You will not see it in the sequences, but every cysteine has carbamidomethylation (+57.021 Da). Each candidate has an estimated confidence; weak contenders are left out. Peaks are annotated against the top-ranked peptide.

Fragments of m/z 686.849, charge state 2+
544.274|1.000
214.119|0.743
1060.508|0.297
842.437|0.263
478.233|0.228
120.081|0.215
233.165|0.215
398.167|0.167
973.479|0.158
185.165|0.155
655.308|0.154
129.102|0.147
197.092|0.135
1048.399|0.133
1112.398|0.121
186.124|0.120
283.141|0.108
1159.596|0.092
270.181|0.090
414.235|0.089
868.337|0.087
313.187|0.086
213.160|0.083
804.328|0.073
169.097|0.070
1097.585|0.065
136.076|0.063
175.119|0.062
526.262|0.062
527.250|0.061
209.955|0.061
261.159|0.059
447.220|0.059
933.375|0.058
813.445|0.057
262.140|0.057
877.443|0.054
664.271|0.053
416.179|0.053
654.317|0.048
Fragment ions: 262.140 y2 +DK; 447.220 y4 +GQ; 544.274 y5 +P; 842.437 y8 +GLQ; 973.479 y9 +M; 1060.508 y10 +S; 214.119 b2 +VN; 313.187 b3 +V; 129.102 y1-H2O; 526.262 y5-H2O; 527.250 y5-NH3; 654.317 y6-H2O; 655.308 y6-NH3; 478.233 y9-H2O^2+; 197.092 b2-NH3; 186.124 a2; 283.141 QPG internal; 398.167 PGQD internal
Sequence: VNVSMGLQPGQDK
Reliability: 99%
Modified residues: none
Calculated mass: 1371.6816 Da
Explained intensity: 66%
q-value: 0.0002
Source protein: Iron-dependent hydrogenase (CD630_08930, Q18A87)
Precursor neutral mass: 1371.683 Da
Stretches of unproven order: V1-N2, G6-Q8, G10-Q11, D12-K13

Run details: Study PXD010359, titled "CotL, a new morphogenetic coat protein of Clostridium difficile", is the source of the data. In terms of species, the sample is from Clostridioides difficile 630. Recorded for this sample: strain: 630; material: spores; extract: total spore proteins, urea 8 M. Proteins were cut into peptides with trypsin. Spectra were acquired by HCD fragmentation; the instrument was Q Exactive HF.